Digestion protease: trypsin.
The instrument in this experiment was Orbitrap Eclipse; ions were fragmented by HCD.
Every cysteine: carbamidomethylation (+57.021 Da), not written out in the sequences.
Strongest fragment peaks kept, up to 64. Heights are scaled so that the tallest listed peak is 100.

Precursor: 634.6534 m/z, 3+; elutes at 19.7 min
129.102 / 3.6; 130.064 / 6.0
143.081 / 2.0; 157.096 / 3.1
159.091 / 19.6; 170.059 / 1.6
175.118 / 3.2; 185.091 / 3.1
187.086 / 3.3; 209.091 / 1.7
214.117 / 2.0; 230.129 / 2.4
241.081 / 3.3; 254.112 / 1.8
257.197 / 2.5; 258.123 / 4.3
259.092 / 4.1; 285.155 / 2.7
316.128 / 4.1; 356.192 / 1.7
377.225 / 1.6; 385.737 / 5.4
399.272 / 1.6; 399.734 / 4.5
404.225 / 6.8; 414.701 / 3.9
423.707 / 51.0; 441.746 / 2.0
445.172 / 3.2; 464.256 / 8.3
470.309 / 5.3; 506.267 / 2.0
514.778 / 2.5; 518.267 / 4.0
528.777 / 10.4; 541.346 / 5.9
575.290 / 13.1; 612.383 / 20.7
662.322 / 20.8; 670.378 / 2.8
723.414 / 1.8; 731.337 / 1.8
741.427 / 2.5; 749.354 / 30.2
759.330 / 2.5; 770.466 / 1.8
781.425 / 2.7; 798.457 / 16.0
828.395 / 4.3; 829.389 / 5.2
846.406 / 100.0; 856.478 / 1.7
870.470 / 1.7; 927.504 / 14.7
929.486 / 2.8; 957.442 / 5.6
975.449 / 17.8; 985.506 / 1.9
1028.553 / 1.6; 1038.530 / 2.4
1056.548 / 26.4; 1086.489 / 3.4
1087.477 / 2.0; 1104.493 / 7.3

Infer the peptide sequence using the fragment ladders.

Precursor neutral mass is 1900.938 Da (m/z 634.6534, charge state 3+).

y-ion series, C-terminus onward, starting at 19.018 (water plus a proton):
y1 175.118: +156.100 = R
y 404.225: +229.107 = a gap that may be Q + T (this step gives no order)
y 518.267: +114.042 = N
y 575.290: +57.023 = G
y 662.322: +87.032 = S
y 749.354: +87.032 = S
y 846.406: +97.052 = P
y 975.449: +129.043 = E
y 1104.493: +129.044 = E
What remains between the final y ion and the whole peptide (MH+)? 797.45 = an unresolved gap

b series | from N-terminus | start H+ (1.007):
b2 257.197: +256.190 = tentatively K + K
b4 399.272: +142.075 = tentatively A + A
b5 470.309: +71.037 = A
b6 541.346: +71.037 = A
b7 612.383: +71.037 = A
b8 798.457: +186.074 = W
b9 927.504: +129.047 = E
b10 1056.548: +129.044 = E

That gives [256.190][142.075]AAAWEEPSSGN[229.107]R; these steps do not settle the rest.

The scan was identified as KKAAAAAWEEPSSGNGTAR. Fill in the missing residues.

KK weighs 256.190, for the gap of 256.190.
AA weighs 142.074, for the gap of 142.075.
GTA weighs 229.106, for the gap of 229.107.
Whole peptide: calculated 1900.939 Da, measured 1900.938.

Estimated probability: 99%
Fragment matches: 129.102: b2(2+) | 143.081: internal-AA | 157.096: internal-PS-CO | 159.091: imm W | 175.118: y1 | 185.091: internal-PS | 214.117: internal-AAA | 230.129: internal-AW-CO | 241.081: internal-EE-H2O | 257.197: b2 | 258.123: internal-AW | 259.092: internal-EE | 285.155: internal-AAAA | 316.128: internal-WE | 399.272: b4 | 399.734: b8(2+) | 404.225: y4 | 414.701: y9-H2O(2+) | 423.707: y9(2+) | 445.172: internal-WEE | 464.256: b9(2+) | 470.309: b5 | 518.267: y5 | 528.777: b10(2+) | 541.346: b6 | 575.290: y6 | 612.383: b7 | 662.322: y7 | 731.337: y8-H2O | 749.354: y8 | 770.466: a8 | 798.457: b8 | 828.395: y9-H2O | 846.406: y9 | 927.504: b9 | 957.442: y10-H2O | 975.449: y10 | 1028.553: a10 | 1038.530: b10-H2O | 1056.548: b10 | 1086.489: y11-H2O | 1104.493: y11